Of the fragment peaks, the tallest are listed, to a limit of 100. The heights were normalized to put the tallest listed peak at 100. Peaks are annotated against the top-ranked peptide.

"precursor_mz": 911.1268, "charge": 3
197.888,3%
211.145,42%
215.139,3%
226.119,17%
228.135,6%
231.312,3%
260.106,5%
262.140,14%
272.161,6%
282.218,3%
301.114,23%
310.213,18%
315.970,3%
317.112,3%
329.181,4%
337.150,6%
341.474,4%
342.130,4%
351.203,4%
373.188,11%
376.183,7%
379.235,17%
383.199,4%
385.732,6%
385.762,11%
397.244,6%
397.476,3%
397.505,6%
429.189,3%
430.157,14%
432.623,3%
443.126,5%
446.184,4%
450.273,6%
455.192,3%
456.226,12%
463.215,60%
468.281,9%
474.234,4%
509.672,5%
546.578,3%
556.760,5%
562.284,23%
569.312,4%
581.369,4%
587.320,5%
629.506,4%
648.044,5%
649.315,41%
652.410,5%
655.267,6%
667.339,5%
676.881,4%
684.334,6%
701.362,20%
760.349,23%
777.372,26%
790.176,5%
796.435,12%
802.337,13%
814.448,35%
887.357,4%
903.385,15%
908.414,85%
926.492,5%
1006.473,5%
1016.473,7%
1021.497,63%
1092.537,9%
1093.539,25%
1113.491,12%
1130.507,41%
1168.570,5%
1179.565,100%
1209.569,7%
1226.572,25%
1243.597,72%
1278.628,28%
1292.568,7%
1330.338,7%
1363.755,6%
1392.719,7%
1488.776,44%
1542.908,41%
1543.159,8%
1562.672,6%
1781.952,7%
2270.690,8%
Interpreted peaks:
1179.565  y11
908.414  y8
1243.597  b11
1021.497  y9
463.215  y4
1488.776  y14
211.145  int. IP
1130.507  b10
649.315  y6
1278.628  y12
777.372  y7
1226.572  b11-NH3
562.284  y5
760.349  y7-NH3
301.114  b3
701.362  int. PQFTLN
310.213  int. PLV
226.119  int. PQ
903.385  b8
262.140  y2
430.157  b4
802.337  b7
1113.491  b10-NH3
373.188  int. PQF
468.281  int. PLVSA
1092.537  y10
1016.473  b9
376.183  y3
228.135  int. LN
655.267  b6
272.161  int. SAI
397.244  int. PLVS
587.320  int. PQFTL
260.106  int. MQ
581.369  int. PLVSAI
329.181  int. TLN
474.234  int. PQFT
446.184  y4-NH3
317.112  int. SND
215.139  int. TL
Interpretation: NGEEPQFTLNIPLVSAIMQSVSNDK
Confidence in the match: secure
PTMs: none
Elemental formula: C118H191N31O41S
Monoisotopic mass: 2730.3534 Da
Explained intensity: 72%
Protein: IMP dehydrogenase (FUT82_03890, A0A0B7H1R5)
Measured neutral mass: 2730.359 Da
Order not shown by the fragments: N1-E3, P5-Q6, P12-L13, D24-K25

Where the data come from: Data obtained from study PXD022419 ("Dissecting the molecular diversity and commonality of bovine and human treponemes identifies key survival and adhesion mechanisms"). The sample: organism: Treponema phagedenis; material: cell pellet. Digestion: trypsin. Spectra were acquired on Q Exactive.